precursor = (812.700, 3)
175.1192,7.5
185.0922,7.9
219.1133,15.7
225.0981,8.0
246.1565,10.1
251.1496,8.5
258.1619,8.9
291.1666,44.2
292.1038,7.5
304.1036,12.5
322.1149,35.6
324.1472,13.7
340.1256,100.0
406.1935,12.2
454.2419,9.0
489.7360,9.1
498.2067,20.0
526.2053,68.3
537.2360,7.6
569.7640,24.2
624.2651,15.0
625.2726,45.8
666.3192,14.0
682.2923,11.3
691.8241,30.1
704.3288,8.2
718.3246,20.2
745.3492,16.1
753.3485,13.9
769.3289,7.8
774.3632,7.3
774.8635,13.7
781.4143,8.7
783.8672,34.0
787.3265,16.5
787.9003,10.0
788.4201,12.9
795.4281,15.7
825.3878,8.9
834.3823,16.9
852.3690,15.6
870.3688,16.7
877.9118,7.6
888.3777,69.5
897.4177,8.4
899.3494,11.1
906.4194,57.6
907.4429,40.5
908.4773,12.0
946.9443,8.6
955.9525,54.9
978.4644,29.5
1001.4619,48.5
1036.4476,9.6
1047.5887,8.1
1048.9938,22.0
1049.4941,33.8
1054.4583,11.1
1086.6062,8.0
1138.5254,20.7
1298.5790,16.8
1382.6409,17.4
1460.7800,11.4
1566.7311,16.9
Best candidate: DSHWVGSTPSPFHITYSMDGSK - very strong
Modified residues: none | Monoisotopic mass: 2435.0852 Da | Intensity explained: 78% | Bond coverage: 17 of 21 | Precursor neutral mass: 2435.078 Da | Residues the ladder does not order: P9-S10, P11-F12, G20-K22
Fragment ions: 340.1256 -> b3, 888.3777 -> y8, 526.2053 -> b4, 906.4194 -> y17²⁺, 955.9525 -> y18²⁺, 1001.4619 -> y9, 625.2726 -> b5, 291.1666 -> y3, 322.1149 -> b3-H2O, 783.8672 -> y14²⁺, 1049.4941 -> y19²⁺ 13C, 691.8241 -> y12²⁺, 569.7640 -> y10²⁺, 1048.9938 -> y19²⁺, 1138.5254 -> y10, 718.3246 -> b13²⁺, 498.2067 -> a4, 1382.6409 -> y12, 834.3823 -> y15²⁺, 1566.7311 -> y14, 1298.5790 -> b12, 870.3688 -> b8, 787.3265 -> y7, 745.3492 -> y20³⁺, 852.3690 -> b8-H2O, 624.2651 -> y6, 324.1472 -> int HW, 774.8635 -> b14²⁺, 406.1935 -> y4, 682.2923 -> b6, 1054.4583 -> b10, 1036.4476 -> b10-H2O, 825.3878 -> b15²⁺, 946.9443 -> y18-H2O²⁺, 251.1496 -> int HI, 897.4177 -> y17-H2O²⁺, 225.0981 -> int SH, 185.0922 -> int PS, 769.3289 -> b7, 537.2360 -> y5, 877.9118 -> y16²⁺, 774.3632 -> y21³⁺

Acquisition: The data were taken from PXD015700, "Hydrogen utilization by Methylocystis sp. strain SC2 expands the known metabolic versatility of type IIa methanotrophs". The material is from Methylocystis hydrogenophila. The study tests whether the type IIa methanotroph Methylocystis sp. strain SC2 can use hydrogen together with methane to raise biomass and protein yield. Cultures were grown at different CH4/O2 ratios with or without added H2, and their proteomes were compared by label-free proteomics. Cell pellets lysed by sonication in 2% sodium deoxycholate with TCEP at 95 °C, alkylated with iodoacetamide, digested with LysC and trypsin, SDC removed with TFA, C18 desalted; label-free LC-MS/MS on Q Exactive. Recorded for this sample: strain: SC2; material: cells. Digestion: trypsin. The instrument in this experiment was Q Exactive.